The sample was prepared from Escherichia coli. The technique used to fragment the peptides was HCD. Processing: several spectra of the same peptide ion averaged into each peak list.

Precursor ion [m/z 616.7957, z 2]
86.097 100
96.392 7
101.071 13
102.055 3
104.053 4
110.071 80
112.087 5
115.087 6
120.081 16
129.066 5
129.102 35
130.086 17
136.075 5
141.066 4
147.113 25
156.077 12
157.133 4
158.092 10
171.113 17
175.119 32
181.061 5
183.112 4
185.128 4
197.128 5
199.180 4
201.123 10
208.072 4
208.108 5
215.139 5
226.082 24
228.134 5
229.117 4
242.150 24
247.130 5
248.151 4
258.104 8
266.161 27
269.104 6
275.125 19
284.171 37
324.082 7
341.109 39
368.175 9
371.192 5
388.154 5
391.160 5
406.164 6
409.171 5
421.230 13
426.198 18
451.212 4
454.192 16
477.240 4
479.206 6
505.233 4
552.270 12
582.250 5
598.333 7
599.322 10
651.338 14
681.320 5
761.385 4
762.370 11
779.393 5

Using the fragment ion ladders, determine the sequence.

The uncharged mass of the precursor at m/z 616.7957 (2+) is 1231.577 Da.

y series, C-terminal end first, starting from the mass of water plus a proton (19.018):
y1 147.113: +128.095 = K
y2 284.171: +137.058 = H
y3 421.230: +137.059 = H
y4 552.270: +131.040 = M
y5 651.338: +99.068 = V
y6 779.393: +128.055 = Q
Step from the last y ion to MH+: 453.19 = an open gap

b-ion ladder, read starting at the N-terminus, from a single proton (1.007):
b? 226.082: +225.075 = an open gap
b? 341.109: +115.027 = D
b? 454.192: +113.083 = L/I
b? 582.250: +128.058 = Q
b? 681.320: +99.070 = V

So far the sequence reads [gap 225.075]DLQVMHHK, with masses in place of the unread parts. Each L may be isoleucine.

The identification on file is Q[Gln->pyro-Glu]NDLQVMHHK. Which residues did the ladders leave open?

225.075 Da is Q[Gln->pyro-Glu]N, whose residues add up to 225.075.
The whole peptide comes to 1231.577 Da, against 1231.577 measured.

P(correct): 99%
Interpreted peaks:
imm(L/I): 86.097
imm(Q): 101.071
imm(M): 104.053
imm(H): 110.071
y1-H2O: 129.102
y1-NH3: 130.086
y1: 147.113
DL-CO internal: 201.123
b2-H2O: 208.072
b2: 226.082
QV internal: 228.134
DL internal: 229.117
LQ internal: 242.150
HH-CO internal: 247.130
y2-H2O: 266.161
MH internal: 269.104
HH internal: 275.125
y2: 284.171
b3-NH3: 324.082
b3: 341.109
VMH internal: 368.175
MHH internal: 406.164
y3: 421.230
a4: 426.198
b4: 454.192
VMHH internal: 505.233
y4: 552.270
b5: 582.250
y5: 651.338
b6: 681.320
y6-NH3: 762.370
y6: 779.393